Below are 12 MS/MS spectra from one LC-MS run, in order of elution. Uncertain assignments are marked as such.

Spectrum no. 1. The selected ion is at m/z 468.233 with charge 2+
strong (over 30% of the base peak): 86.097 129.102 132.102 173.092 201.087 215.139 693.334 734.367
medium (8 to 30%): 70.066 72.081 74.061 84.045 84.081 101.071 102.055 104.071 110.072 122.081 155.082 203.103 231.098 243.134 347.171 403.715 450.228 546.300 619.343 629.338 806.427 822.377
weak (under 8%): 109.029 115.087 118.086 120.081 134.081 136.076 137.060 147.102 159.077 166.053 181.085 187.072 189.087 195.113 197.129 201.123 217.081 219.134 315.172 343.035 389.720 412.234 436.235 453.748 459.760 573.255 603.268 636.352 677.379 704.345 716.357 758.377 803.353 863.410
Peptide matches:
#1 LEM[+15.9949]GNRSL (confidence 99%)
Theoretical neutral mass: 934.4542 Da; Matched intensity: 38%; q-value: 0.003
Ion assignments: 84.045 is imm(E-H2O); 86.097 is imm(L/I); 102.055 is imm(E); 132.102 is y1; 201.123 is y2-H2O; 215.139 is a2; 219.134 is y2; 243.134 is b2; 315.172 is y6-CH4SO(2+); 347.171 is y6(2+); 436.235 is prec-CH4SO(2+); 546.300 is y5; 629.338 is y6-CH4SO; 693.334 is y6; 758.377 is y7-CH4SO; 822.377 is y7

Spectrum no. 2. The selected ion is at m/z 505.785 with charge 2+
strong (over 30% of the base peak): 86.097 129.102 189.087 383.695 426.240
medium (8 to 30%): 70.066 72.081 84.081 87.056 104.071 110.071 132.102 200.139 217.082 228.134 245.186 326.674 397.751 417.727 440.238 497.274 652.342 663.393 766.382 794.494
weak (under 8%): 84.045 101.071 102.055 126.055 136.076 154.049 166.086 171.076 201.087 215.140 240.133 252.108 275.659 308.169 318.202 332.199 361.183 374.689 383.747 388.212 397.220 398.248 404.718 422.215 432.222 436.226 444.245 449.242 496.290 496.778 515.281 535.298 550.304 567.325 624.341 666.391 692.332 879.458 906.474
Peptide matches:
#1 SEKVAHNIL (confidence 99%)
Theoretical neutral mass: 1009.5556 Da; Matched intensity: 67%; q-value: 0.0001
Ion assignments: 72.081 is imm(V); 84.045 is imm(E-H2O); 84.081 is imm(K-NH3); 86.097 is imm(L/I); 87.056 is imm(N); 102.055 is imm(E); 110.071 is imm(H); 132.102 is y1; 189.087 is a2; 200.139 is NI-CO internal; 217.082 is b2; 228.134 is NI internal; 240.133 is y4-NH3(2+); 245.186 is y2; 252.108 is HN internal; 308.169 is VAH internal; 326.674 is b6(2+); 374.689 is b7-H2O(2+); 383.695 is b7(2+); 397.751 is y7(2+); 422.215 is VAHN internal; 440.238 is b8(2+); 444.245 is b4; 496.290 is y4; 496.778 is prec-H2O(2+); 497.274 is prec-NH3(2+); 515.281 is b5; 567.325 is y5; 652.342 is b6; 666.391 is y6; 766.382 is b7; 794.494 is y7

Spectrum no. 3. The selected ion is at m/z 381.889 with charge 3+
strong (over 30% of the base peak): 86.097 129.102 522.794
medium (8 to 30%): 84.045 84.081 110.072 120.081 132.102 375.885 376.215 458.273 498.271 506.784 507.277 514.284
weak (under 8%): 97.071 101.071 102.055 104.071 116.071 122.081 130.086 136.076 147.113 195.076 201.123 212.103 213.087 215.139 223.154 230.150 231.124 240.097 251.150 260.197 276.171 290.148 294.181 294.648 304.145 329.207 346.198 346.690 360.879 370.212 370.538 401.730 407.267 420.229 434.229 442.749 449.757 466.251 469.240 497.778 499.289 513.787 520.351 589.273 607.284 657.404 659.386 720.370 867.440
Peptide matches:
#1 QETKHIFKI (confidence 98%)
Theoretical neutral mass: 1142.6448 Da; Matched intensity: 56%; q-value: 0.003
Ion assignments: 84.045 is imm(E-H2O); 84.081 is imm(K-NH3); 86.097 is imm(L/I); 101.071 is a1; 102.055 is imm(E); 110.072 is imm(H); 120.081 is imm(F); 132.102 is y1; 223.154 is HI-CO internal; 230.150 is TK internal; 240.097 is b2-H2O; 251.150 is HI internal; 260.197 is y2; 276.171 is FK internal; 304.145 is b5-NH3(2+); 329.207 is y5(2+); 375.885 is prec-H2O(3+); 376.215 is prec-NH3(3+); 407.267 is y3; 434.229 is b7-NH3(2+); 469.240 is b4-H2O; 497.778 is b8-H2O(2+); 498.271 is b8-NH3(2+); 499.289 is y8-H2O(2+); 506.784 is b8(2+); 520.351 is y4; 607.284 is b5-NH3; 657.404 is y5; 720.370 is b6-NH3; 867.440 is b7-NH3

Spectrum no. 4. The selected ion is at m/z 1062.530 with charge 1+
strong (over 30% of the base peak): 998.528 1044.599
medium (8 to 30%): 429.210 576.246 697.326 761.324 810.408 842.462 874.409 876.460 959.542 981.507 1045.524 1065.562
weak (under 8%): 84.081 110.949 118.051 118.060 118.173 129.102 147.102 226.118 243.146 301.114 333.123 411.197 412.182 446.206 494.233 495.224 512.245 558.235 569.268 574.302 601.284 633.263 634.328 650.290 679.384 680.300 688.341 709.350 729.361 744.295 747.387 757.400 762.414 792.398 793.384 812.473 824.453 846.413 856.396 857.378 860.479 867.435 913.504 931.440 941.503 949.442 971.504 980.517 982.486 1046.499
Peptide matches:
#1 GENKM[+15.9949]GQLGL (confidence 99%)
Theoretical neutral mass: 1061.5175 Da; Matched intensity: 54%; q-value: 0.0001
Ion assignments: 84.081 is imm(K-NH3); 301.114 is b3; 333.123 is M[+15.9949]GQ internal; 429.210 is b4; 446.206 is M[+15.9949]GQL internal; 512.245 is b5-CH4SO; 558.235 is b5-H2O; 569.268 is b6-CH4SO; 576.246 is b5; 633.263 is b6; 634.328 is y6; 697.326 is b7-CH4SO; 744.295 is b7-NH3; 761.324 is b7; 762.414 is y7; 810.408 is b8-CH4SO; 846.413 is a8; 856.396 is b8-H2O; 857.378 is b8-NH3; 867.435 is b9-CH4SO; 874.409 is b8; 876.460 is y8; 941.503 is y9-CH4SO; 998.528 is prec-CH4SO

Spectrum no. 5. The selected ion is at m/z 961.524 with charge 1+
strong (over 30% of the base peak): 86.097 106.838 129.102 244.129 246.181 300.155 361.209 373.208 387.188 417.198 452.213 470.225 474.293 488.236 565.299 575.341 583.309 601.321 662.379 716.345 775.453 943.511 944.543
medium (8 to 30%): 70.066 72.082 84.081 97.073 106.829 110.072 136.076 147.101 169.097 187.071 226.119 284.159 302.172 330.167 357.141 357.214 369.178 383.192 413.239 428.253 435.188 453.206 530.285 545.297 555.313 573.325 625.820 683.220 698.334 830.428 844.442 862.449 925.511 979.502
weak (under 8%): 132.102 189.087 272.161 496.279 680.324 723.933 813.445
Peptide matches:
#1 GEISTIDKV (confidence 99%)
Theoretical neutral mass: 960.5128 Da; Matched intensity: 60%; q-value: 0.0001
Ion assignments: 72.082 is imm(V); 84.081 is imm(K-NH3); 86.097 is imm(L/I); 187.071 is b2; 189.087 is ST internal; 244.129 is DK internal; 246.181 is y2; 272.161 is a3; 284.159 is IST-H2O internal; 300.155 is b3; 302.172 is IST internal; 330.167 is EIS internal; 357.214 is IDK internal; 361.209 is y3; 369.178 is b4-H2O; 387.188 is b4; 417.198 is STID internal; 470.225 is b5-H2O; 474.293 is y4; 488.236 is b5; 573.325 is a6; 575.341 is y5; 583.309 is b6-H2O; 601.321 is b6; 662.379 is y6; 698.334 is b7-H2O; 716.345 is b7; 775.453 is y7; 844.442 is b8; 943.511 is prec-H2O

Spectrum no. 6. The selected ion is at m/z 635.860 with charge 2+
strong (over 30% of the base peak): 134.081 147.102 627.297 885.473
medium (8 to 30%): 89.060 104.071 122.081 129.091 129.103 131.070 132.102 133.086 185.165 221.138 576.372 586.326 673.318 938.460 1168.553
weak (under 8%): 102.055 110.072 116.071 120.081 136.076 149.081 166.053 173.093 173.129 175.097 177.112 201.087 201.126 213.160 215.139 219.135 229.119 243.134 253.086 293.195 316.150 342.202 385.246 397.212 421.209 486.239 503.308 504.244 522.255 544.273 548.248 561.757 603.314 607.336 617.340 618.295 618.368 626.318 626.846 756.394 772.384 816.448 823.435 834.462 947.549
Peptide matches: no peptide assigned

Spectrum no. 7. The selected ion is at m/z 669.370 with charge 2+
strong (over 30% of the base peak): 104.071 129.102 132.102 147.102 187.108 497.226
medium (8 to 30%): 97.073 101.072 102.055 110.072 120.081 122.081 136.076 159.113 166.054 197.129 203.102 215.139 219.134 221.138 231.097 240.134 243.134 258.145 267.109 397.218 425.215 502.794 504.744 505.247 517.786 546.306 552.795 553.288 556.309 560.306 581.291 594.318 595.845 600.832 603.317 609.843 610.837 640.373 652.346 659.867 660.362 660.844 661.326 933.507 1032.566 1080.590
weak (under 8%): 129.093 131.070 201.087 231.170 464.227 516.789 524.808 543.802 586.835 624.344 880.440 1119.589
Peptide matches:
#1 KEFEGKTLVSVT (confidence 90%)
Theoretical neutral mass: 1336.7238 Da; Matched intensity: 20%; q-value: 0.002
Ion assignments: 102.055 is y1-H2O; 120.081 is imm(F); 219.134 is y2; 240.134 is b2-H2O; 258.145 is b2; 516.789 is b9(2+); 560.306 is b10(2+); 600.832 is b11-H2O(2+); 609.843 is b11(2+); 660.362 is prec-H2O(2+); 660.844 is prec-NH3(2+); 933.507 is b8; 1032.566 is b9; 1080.590 is y10; 1119.589 is b10

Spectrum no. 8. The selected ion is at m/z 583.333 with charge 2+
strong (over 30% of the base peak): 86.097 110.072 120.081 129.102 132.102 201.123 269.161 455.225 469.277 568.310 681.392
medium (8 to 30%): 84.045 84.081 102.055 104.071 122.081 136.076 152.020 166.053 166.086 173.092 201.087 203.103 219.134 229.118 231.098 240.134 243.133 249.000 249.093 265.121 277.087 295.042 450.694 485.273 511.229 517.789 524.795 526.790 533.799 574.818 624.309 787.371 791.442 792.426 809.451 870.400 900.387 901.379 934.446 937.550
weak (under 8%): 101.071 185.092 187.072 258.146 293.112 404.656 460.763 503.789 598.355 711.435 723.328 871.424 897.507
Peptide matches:
#1 VEKQLLGEHL (confidence 99%)
Theoretical neutral mass: 1164.6503 Da; Matched intensity: 55%; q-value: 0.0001
Ion assignments: 84.045 is imm(E-H2O); 84.081 is imm(K-NH3); 86.097 is imm(L/I); 101.071 is imm(Q); 102.055 is imm(E); 110.072 is imm(H); 132.102 is y1; 187.072 is GE internal; 201.123 is a2; 229.118 is b2; 240.134 is EK-H2O internal; 258.146 is EK internal; 269.161 is y2; 455.225 is y4; 460.763 is y8-NH3(2+); 469.277 is y8(2+); 485.273 is b4; 517.789 is b9(2+); 524.795 is y9-H2O(2+); 533.799 is y9(2+); 568.310 is y5; 574.818 is prec-NH3(2+); 598.355 is b5; 681.392 is y6; 711.435 is b6; 791.442 is y7-H2O; 792.426 is y7-NH3; 809.451 is y7; 897.507 is b8; 937.550 is y8

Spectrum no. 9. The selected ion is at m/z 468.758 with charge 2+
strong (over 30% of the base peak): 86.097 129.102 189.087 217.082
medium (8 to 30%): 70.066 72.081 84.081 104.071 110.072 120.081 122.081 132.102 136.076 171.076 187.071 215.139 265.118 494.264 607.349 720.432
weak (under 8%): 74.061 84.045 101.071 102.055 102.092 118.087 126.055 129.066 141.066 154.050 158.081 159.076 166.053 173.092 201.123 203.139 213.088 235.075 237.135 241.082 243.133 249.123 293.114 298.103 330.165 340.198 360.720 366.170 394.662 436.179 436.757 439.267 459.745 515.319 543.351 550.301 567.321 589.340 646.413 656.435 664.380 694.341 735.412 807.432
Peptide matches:
#1 SEILKSM[+15.9949]L (confidence 99%)
Theoretical neutral mass: 935.4998 Da; Matched intensity: 54%; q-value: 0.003
Ion assignments: 84.045 is imm(E-H2O); 84.081 is imm(K-NH3); 86.097 is imm(L/I); 102.055 is imm(E); 132.102 is y1; 189.087 is a2; 215.139 is y2-CH4SO; 217.082 is b2; 235.075 is SM[+15.9949] internal; 243.133 is EI internal; 330.165 is b3; 360.720 is y6(2+); 366.170 is y3; 436.757 is prec-CH4SO(2+); 494.264 is y4; 543.351 is y5-CH4SO; 589.340 is y5-H2O; 607.349 is y5; 656.435 is y6-CH4SO; 720.432 is y6

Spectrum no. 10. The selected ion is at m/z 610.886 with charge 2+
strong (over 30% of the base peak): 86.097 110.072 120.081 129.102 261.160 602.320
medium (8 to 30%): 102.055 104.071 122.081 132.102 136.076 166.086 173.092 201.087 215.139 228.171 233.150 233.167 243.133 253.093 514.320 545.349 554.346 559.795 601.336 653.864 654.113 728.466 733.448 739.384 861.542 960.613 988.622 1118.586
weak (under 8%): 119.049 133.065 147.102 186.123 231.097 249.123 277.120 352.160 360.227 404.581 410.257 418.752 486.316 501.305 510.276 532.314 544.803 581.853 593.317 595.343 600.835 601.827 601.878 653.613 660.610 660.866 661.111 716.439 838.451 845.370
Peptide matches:
#1 IFVKTLTGKTI (confidence 99%)
Theoretical neutral mass: 1219.7540 Da; Matched intensity: 36%; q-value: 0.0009
Ion assignments: 86.097 is imm(L/I); 120.081 is imm(F); 132.102 is y1; 215.139 is y2-H2O; 233.150 is y2; 233.167 is a2; 261.160 is b2; 360.227 is b3; 501.305 is y5-H2O; 554.346 is y10(2+); 601.878 is prec-H2O(2+); 733.448 is y7; 861.542 is y8; 960.613 is y9; 988.622 is b9

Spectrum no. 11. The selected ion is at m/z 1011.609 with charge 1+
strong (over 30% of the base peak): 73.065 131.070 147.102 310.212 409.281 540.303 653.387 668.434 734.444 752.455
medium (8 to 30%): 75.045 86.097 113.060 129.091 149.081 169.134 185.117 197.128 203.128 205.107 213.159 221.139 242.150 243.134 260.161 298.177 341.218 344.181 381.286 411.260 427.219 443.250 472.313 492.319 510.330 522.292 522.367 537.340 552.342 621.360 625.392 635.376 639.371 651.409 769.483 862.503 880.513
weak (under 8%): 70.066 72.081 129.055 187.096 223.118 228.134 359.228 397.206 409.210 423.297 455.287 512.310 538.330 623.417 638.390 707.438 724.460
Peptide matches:
#1 IETPVLVQL (confidence 99%)
Theoretical neutral mass: 1010.6012 Da; Matched intensity: 55%; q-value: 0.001
Ion assignments: 70.066 is imm(P); 72.081 is imm(V); 86.097 is imm(L/I); 242.150 is y2-H2O; 243.134 is b2; 260.161 is y2; 298.177 is TPV internal; 310.212 is PVL internal; 341.218 is y3-H2O; 344.181 is b3; 359.228 is y3; 409.281 is PVLV internal; 411.260 is TPVL internal; 427.219 is ETPV internal; 455.287 is y4-NH3; 472.313 is y4; 512.310 is a5; 522.292 is b5-H2O; 537.340 is PVLVQ internal; 540.303 is b5; 625.392 is a6; 635.376 is b6-H2O; 651.409 is y6-NH3; 653.387 is b6; 668.434 is y6; 724.460 is a7; 734.444 is b7-H2O; 752.455 is b7; 769.483 is y7; 862.503 is b8-H2O; 880.513 is b8

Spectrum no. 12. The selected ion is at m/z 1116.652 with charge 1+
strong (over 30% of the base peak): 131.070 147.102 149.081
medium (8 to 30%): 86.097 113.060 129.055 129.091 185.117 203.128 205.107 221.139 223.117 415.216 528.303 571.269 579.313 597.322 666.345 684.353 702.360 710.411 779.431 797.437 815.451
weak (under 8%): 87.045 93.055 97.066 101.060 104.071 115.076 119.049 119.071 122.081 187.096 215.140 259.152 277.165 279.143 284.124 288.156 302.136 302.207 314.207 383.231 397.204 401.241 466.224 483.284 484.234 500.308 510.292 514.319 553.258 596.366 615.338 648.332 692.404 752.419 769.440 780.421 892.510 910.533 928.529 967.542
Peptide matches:
#1 AETLLSSLLGL (confidence 99%)
Theoretical neutral mass: 1115.6438 Da; Matched intensity: 26%; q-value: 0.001
Ion assignments: 86.097 is imm(L/I); 288.156 is LSS internal; 302.136 is b3; 302.207 is y3; 314.207 is LLS internal; 401.241 is LLSS internal; 415.216 is b4; 500.308 is a5; 510.292 is b5-H2O; 528.303 is b5; 597.322 is b6-H2O; 615.338 is b6; 684.353 is b7-H2O; 702.360 is b7; 797.437 is b8-H2O; 815.451 is b8; 910.533 is b9-H2O; 928.529 is b9; 967.542 is b10-H2O

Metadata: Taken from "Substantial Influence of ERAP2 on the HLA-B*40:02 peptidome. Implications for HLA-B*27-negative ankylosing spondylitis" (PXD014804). Taxonomy: Homo sapiens. Sample details: strain: HMy2.C1R transfected with HLA-B*40:02; material: B lymphoblastoid cells; extract: HLA class I-bound peptides (W6/32 immunoaffinity, acid elution). Proteolytic digestion was not part of the sample preparation. Setup: Q Exactive, HCD.